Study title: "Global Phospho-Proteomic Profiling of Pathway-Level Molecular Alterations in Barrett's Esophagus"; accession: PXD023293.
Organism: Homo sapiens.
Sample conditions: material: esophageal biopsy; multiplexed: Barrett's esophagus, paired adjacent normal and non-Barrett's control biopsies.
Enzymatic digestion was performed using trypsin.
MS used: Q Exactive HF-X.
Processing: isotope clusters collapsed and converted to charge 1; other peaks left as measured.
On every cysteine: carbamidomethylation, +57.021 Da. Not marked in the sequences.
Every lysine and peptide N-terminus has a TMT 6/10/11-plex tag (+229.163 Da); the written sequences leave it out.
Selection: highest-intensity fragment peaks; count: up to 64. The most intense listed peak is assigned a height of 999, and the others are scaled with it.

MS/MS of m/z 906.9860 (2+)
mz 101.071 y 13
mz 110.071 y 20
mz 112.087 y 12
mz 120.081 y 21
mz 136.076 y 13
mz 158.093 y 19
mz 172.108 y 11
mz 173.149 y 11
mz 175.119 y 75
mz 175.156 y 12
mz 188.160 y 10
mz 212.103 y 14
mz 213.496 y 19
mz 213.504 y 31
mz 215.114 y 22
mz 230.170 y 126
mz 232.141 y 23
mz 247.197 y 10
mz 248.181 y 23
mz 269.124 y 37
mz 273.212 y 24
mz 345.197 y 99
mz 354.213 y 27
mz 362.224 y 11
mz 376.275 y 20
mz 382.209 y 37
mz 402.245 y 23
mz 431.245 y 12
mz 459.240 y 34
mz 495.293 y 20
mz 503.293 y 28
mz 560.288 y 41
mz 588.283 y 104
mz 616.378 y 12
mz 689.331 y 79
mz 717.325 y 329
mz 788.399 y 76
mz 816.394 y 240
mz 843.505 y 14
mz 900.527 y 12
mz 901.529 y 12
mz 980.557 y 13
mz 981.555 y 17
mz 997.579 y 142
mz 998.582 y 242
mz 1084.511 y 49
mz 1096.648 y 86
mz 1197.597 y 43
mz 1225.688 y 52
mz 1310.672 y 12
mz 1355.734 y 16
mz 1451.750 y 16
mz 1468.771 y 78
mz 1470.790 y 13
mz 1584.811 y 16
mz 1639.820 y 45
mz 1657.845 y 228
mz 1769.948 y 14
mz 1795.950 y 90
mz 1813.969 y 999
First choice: DNEEVPGGGIITGIGR - 0.99
PTMs: only the fixed ones; Precursor error: -0.3 ppm; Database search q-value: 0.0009; From protein: Methylcrotonoyl-CoA carboxylase beta chain, mitochondrial (MCCC2, Q9HCC0); Location: 110-125; Organism: Homo sapiens
Peak identities: 175.119: y1; 232.141: y2; 402.245: y4; 503.293: y5; 616.378: y6; 843.505: y9; 900.527: y10; 997.579: y11; 1096.648: y12; 1225.688: y13; 345.197: b1; 459.240: b2; 588.283: b3; 717.325: b4; 816.394: b5; 1084.511: b9; 1197.597: b10; 1310.672: b11; 158.093: y1-NH3; 215.114: y2-NH3; 980.557: y11-NH3; 431.245: a2; 560.288: a3; 689.331: a4; 788.399: a5; 212.103: internal-PGG; 269.124: internal-PGGG; 382.209: internal-PGGGI; 495.293: internal-PGGGII; 112.087: imm R-NH3; 230.170: tag ion; 901.529: y10+i